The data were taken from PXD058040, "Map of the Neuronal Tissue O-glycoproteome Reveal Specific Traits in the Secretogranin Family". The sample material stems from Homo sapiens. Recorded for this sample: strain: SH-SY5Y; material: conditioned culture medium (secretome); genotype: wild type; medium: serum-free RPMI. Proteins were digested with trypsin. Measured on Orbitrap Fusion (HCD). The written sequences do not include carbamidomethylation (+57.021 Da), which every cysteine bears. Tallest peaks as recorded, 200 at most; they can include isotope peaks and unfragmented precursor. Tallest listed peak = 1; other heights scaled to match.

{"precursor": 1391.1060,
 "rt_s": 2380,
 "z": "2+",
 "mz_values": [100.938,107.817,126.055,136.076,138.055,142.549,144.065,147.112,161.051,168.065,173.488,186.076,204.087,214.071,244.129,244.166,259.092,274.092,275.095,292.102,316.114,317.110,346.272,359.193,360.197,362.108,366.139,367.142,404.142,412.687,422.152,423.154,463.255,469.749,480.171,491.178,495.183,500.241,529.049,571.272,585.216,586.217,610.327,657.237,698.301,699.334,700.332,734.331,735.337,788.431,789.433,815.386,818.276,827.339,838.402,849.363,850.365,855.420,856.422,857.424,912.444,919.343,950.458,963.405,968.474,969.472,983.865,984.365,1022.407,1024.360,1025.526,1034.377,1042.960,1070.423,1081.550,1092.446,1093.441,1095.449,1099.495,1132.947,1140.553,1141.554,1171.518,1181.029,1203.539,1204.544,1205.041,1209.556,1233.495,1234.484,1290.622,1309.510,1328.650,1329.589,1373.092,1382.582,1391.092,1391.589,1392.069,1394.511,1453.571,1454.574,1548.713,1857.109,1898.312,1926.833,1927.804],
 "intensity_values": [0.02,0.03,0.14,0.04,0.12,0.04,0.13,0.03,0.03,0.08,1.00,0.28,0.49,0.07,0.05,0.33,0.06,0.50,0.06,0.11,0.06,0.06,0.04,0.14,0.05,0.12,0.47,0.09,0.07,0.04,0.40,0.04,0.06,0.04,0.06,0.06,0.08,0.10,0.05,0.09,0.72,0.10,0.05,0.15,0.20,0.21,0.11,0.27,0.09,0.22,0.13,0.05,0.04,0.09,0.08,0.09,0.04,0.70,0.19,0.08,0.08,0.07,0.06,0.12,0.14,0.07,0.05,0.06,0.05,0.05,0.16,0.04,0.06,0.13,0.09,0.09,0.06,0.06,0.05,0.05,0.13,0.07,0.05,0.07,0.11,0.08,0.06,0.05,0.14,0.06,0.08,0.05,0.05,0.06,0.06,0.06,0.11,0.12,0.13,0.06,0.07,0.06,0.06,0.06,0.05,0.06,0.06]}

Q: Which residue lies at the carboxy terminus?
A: S (serine).

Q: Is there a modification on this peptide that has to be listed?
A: No reportable modification.

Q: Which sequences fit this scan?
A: AALDEAQGVGLDSTGYYDQEIYGGSDS 0.99

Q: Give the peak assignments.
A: 585.22 -> y6 | 855.42 -> b9 | 422.15 -> y5 | 699.33 -> b7 | 698.30 -> y7 | 856.42 -> b9 13C | 1025.53 -> b11 | 1233.50 -> y11 | 1140.55 -> b12 | 1070.42 -> y10 | 700.33 -> b7 13C | 586.22 -> y6 13C | 500.24 -> b5 | 827.34 -> y8 | 571.27 -> b6 | 838.40 -> b9-NH3 | 857.42 -> b9 13C2 | 912.44 -> b10 | 1453.57 -> y13 | 1141.55 -> b12 13C | 404.14 -> y5-H2O | 1382.58 -> prec-NH3^2+ | 1548.71 -> b16 | 316.11 -> int DEA | 1454.57 -> y13 13C | 317.11 -> int GGSD | 1328.65 -> b14 | 1209.56 -> b13-H2O | 423.15 -> y5 13C | 136.08 -> Imm-Y